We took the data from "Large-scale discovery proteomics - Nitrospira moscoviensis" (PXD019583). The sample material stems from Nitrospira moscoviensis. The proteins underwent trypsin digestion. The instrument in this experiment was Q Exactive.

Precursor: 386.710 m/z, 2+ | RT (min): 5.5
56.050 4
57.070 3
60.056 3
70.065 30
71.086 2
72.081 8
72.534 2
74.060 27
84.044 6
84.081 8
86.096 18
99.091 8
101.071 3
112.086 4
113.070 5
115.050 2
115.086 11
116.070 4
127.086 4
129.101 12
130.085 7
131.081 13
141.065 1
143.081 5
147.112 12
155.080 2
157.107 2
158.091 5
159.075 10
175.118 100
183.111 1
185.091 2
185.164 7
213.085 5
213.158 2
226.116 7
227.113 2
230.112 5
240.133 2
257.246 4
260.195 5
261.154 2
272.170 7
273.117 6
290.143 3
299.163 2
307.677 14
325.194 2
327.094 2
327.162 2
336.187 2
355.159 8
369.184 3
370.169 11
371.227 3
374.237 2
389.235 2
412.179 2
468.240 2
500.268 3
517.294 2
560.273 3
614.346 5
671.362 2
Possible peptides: {"TGPQEIK": "very high, 99%"}
PTMs: none
Elemental formula: C33H57N9O12
Share of listed intensity explained: 44%
Bond coverage: 6 of 6
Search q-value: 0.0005
Protein match: Beta sliding clamp (dnaN, A0A0K2G663)
Species: Nitrospira moscoviensis
Order taken from the database: none
Labelled peaks:
* 70.07 = imm(P)
* 74.06 = a1
* 84.04 = imm(E-H2O)
* 84.08 = imm(K-NH3)
* 86.10 = imm(L/I)
* 101.07 = imm(Q)
* 129.10 = y1-H2O
* 130.09 = y1-NH3
* 131.08 = a2
* 141.07 = b2-H2O
* 147.11 = y1
* 159.08 = b2
* 260.20 = y2
* 299.16 = y5-NH3²⁺
* 307.68 = y5²⁺
* 336.19 = y6²⁺
* 355.16 = int(PQE)
* 371.23 = y3-H2O
* 389.24 = y3
* 412.18 = int(GPQE)
* 468.24 = int(PQEI)
* 500.27 = y4-NH3
* 517.29 = y4
* 614.35 = y5
* 671.36 = y6